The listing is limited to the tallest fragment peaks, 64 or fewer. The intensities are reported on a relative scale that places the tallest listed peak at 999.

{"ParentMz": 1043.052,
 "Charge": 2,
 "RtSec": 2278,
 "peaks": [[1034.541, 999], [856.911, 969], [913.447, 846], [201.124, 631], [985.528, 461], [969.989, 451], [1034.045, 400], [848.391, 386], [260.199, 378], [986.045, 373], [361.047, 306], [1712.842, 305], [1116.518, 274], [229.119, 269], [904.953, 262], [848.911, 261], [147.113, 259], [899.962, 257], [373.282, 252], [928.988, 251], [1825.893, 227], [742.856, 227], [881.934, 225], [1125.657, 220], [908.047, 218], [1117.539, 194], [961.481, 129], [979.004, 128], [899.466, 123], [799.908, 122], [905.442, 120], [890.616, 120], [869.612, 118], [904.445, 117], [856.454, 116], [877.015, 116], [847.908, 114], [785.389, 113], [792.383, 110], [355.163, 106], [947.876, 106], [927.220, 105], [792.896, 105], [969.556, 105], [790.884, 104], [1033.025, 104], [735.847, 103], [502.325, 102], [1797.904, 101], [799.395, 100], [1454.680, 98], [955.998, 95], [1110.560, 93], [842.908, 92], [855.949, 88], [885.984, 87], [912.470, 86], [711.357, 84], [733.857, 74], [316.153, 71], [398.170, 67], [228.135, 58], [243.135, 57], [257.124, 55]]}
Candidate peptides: {"DLSGNEESKRPE(+14.02)NLEILK": "85%", "something unlisted": "15%"}
PTMs: methylation on E12
Monoisotopic mass: 2084.0750 Da
Share of listed intensity explained: 66%
Bonds covered: 10 of 17
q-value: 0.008
Source protein: PH domain-containing protein DDB_G0275795 (DDB_G0275795, Q1ZXL0)
Observed mass: 2084.089 Da
Order not fixed by the main ion series: G4-K9, P11-N13
Fragment matches: {"y1": 147.113, "y2": 260.199, "y3": 373.282, "y4": 502.325, "y8": 969.556, "y9": 1125.657, "y16++": 928.988, "y17++": 985.528, "b2": 229.119, "b3": 316.153, "b10": 1116.518, "b13++": 735.847, "b14++": 792.383, "b15": 1712.842, "b15++": 856.911, "b16": 1825.893, "b16++": 913.447, "b17++": 969.989, "b4-H2O": 355.163, "b15-H2O++": 847.908, "b15-NH3++": 848.391, "b16-H2O++": 904.445, "b16-NH3++": 904.953, "b17-NH3++": 961.481, "a2": 201.124, "a16": 1797.904, "p-H2O++": 1034.045, "p-NH3++": 1034.541, "int NL": 228.135, "int LE": 243.135}

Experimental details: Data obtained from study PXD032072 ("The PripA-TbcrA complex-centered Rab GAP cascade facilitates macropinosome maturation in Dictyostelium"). Sample species: Dictyostelium discoideum. Proteolysis was carried out with trypsin. The peptide ions were fragmented by HCD; the mass spectrometer was Q Exactive.